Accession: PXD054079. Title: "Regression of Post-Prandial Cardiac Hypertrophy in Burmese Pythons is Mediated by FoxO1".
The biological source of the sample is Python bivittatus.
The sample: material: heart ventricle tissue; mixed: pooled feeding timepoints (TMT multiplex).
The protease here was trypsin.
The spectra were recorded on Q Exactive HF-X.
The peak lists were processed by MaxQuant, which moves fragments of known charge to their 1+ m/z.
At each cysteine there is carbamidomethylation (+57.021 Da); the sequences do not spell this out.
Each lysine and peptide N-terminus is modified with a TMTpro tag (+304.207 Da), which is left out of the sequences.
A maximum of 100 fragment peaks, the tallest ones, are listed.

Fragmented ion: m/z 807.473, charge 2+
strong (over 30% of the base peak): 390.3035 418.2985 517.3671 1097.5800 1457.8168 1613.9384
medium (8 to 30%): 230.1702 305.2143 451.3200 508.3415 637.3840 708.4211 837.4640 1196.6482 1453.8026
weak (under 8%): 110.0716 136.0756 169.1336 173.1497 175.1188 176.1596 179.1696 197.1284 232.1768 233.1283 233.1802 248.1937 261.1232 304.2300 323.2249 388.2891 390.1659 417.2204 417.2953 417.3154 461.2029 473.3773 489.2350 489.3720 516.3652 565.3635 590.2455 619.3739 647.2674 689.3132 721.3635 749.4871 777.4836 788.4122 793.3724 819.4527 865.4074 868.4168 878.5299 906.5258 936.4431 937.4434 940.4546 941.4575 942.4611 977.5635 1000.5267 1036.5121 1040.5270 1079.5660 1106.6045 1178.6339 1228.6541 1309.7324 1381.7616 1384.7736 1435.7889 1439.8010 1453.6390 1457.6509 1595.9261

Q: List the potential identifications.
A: {"IVPYEAEGK": "almost certain"}

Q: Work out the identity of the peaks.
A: b1 (418.2985), b2 (517.3671), y7 (1097.5800), prec (1613.9384), a1 (390.3035), y2 (508.3415), intact tag (305.2143), y4 (708.4211), y8 (1196.6482), y3 (637.3840), y1 (451.3200), y5 (837.4640), a2 (489.3720), b5 (906.5258), y6 (1000.5267), b7 (1106.6045), PYE internal (390.1659), b4 (777.4836), y7-H2O (1079.5660), b6 (977.5635), PYEA internal (461.2029), PY internal (261.1232), PY-CO internal (233.1283), PYEAE internal (590.2455), a4 (749.4871), y5-H2O (819.4527), y3-H2O (619.3739), a5 (878.5299), Imm-Y (136.0756), VPYE internal (489.2350), y8-H2O (1178.6339), VP-CO internal (169.1336), VP internal (197.1284), PYEAEG internal (647.2674)

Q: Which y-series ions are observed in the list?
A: y1, y2, y3, y4, y5, y6, y7 and y8.

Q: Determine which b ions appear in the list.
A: b1, b2, b4, b5, b6 and b7.

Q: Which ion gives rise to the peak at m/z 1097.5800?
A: The ion y7 gives the peak at m/z 1097.5800; it corresponds to the last 7 residues (PYEAEGK), charge 1+.

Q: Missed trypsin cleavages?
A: No missed cleavages.